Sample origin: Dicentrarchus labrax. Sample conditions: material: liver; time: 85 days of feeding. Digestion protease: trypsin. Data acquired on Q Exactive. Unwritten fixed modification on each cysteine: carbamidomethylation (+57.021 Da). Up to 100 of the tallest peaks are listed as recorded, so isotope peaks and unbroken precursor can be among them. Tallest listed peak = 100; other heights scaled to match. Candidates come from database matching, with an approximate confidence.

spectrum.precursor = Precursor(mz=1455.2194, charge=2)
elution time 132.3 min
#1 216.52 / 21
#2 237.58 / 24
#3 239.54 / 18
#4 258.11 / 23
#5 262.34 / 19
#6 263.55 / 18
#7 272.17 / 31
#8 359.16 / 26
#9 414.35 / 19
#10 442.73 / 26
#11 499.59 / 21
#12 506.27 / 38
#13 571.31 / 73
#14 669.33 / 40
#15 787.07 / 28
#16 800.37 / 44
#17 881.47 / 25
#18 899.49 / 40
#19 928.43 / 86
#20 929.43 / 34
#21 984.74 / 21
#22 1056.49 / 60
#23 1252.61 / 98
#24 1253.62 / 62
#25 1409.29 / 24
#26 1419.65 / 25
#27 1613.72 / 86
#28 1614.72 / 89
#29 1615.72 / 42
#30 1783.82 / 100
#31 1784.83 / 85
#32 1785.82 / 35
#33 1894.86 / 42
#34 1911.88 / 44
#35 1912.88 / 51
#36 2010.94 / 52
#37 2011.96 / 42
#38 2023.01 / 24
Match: LTEQVLNTVQGISCNPVQGAMYSFPR
Probability correct: 0.90
PTMs: only the fixed ones
Molecular formula: C126H201N35O40S2
Calculated monoisotopic mass: 2908.4211 Da
Precursor error: +1.1 ppm
Cleavages seen: 12 of 25
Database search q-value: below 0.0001
Source protein: alanine transaminase (gpt, A0A8C4HGV0)
Protein's organism: Dicentrarchus labrax
Peaks accounted for: int. EQ at 258.11; y2 at 272.17; int. TEQ at 359.16; y4 at 506.27; b5 at 571.31; y5 at 669.33; y6 at 800.37; b8-H2O at 881.47; b8 at 899.49; y8 at 928.43; y8 M+1 at 929.43; y9 at 1056.49; y11 at 1252.61; y11 M+1 at 1253.62; y14 at 1613.72; y14 M+1 at 1614.72; y14 M+2 at 1615.72; y16 at 1783.82; y16 M+1 at 1784.83; y16 M+2 at 1785.82; y17-NH3 at 1894.86; y17 at 1911.88; y17 M+1 at 1912.88; y18 at 2010.94; y18 M+1 at 2011.96